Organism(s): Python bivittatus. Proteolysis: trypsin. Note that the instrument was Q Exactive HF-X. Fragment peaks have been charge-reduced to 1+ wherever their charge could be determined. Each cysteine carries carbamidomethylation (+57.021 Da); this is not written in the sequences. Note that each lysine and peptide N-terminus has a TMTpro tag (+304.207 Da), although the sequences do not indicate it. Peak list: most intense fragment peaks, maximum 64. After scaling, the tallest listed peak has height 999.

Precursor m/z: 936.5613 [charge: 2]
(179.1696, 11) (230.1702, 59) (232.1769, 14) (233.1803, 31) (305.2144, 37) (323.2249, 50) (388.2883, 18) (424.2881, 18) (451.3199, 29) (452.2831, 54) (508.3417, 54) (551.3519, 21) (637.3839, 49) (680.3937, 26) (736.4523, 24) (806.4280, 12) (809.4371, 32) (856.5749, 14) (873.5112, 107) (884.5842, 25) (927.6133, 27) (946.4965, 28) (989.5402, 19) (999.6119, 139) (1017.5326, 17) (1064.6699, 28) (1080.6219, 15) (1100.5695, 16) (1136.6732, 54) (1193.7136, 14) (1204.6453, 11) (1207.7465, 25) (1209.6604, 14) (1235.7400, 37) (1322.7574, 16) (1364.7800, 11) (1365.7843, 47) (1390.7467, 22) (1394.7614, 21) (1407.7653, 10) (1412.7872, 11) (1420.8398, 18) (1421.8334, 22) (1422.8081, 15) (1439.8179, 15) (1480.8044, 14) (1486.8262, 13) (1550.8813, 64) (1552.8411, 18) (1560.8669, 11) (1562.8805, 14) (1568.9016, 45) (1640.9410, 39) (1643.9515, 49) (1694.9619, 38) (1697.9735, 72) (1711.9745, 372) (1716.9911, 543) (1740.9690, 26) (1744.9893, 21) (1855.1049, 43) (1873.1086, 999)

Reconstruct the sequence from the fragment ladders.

Precursor at m/z 936.5613 and 2+, hence neutral mass 1871.108 Da.

y series (read from the C-terminus; start 19.018, water plus a proton):
y1 451.3199: +432.3021 = K(+304.21)
y2 508.3417: +57.0218 = G
y3 637.3839: +129.0422 = E
y4 736.4523: +99.0684 = V
y5 873.5112: +137.0589 = H
y7 1420.8398: +547.3286 = tentatively D + K(+304.21), order unknown
MH+ exceeds the last y ion by 451.28, corresponding to F with the terminal +304.21

b-ion series, N-terminus onward, starting at 1.007 (a proton):
b1 452.2831: +451.2758 = F with the terminal +304.21
b2 884.5842: +432.3011 = K(+304.21)
b3 999.6119: +115.0277 = D
b4 1136.6732: +137.0613 = H
b5 1235.7400: +99.0668 = V
b6 1364.7800: +129.0400 = E
From the final b ion to the full peptide (MH+, water subtracted): 489.32 = tentatively G + K(+304.21), order unknown

The matching sequence is FKDHVEGK, which has a calculated mass of 1871.109 Da.

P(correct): 0.99
Peaks accounted for:
451.3199: y1
508.3417: y2
637.3839: y3
736.4523: y4
873.5112: y5
1420.8398: y7
452.2831: b1
884.5842: b2
999.6119: b3
1136.6732: b4
1235.7400: b5
1364.7800: b6
424.2881: a1
1207.7465: a5
305.2144: whole tag
1421.8334: y7 iso1